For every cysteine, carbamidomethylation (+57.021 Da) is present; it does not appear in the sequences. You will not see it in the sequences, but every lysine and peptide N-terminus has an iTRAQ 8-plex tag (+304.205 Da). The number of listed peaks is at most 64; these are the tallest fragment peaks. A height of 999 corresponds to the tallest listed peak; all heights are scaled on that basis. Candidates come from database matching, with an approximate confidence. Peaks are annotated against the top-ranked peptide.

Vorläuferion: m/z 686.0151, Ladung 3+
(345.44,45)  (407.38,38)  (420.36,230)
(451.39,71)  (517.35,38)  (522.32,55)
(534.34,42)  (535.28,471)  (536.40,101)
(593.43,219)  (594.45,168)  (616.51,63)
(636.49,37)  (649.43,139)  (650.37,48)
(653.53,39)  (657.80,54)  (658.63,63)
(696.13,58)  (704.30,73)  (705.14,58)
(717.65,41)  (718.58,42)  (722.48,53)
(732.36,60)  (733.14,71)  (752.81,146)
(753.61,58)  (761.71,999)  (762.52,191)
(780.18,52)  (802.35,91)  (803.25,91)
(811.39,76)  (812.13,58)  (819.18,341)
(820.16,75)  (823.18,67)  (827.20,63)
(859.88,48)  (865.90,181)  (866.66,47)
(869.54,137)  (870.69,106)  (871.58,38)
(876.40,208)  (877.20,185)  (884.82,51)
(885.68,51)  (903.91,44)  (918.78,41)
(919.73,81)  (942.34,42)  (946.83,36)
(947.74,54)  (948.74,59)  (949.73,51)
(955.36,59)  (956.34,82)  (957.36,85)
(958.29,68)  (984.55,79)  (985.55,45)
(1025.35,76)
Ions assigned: {"420.36": "b(1)", "517.35": "b(2)-H2O", "522.32": "y(4)", "535.28": "b(2)", "536.40": "b(2) M+1", "593.43": "y(5)", "649.43": "b(3)", "650.37": "b(3) M+1", "722.48": "y(6)", "761.71": "y(13)(2+)", "819.18": "y(14)(2+)", "869.54": "y(7)", "984.55": "y(8)", "985.55": "y(8) M+1"}
Putative peptide: DDNPGLRDFEASFIR
Conf.: 99%
Mods: only the fixed ones; Formula: C83[13C]7H138N25[15N]O29; Theoretical neutral mass: 2055.0328 Da; Precursor error: -4.5 ppm; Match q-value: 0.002; From protein: RNA 3'-terminal phosphate cyclase-like protein (Rcl1, A6I0V4); Residues: 39-53; Measured neutral mass: 2055.023 Da; Order not fixed by the main ion series: P4-R7, S12-R15

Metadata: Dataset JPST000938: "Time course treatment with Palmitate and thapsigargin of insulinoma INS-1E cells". Species of origin: Rattus rattus. Sample conditions: material: INS-1E insulinoma cells; strain: INS-1E. For digestion, trypsin was used. The instrument was LTQ Orbitrap Velos, and the fragmentation method was CID. Fragment m/z values are accurate only to about 0.5.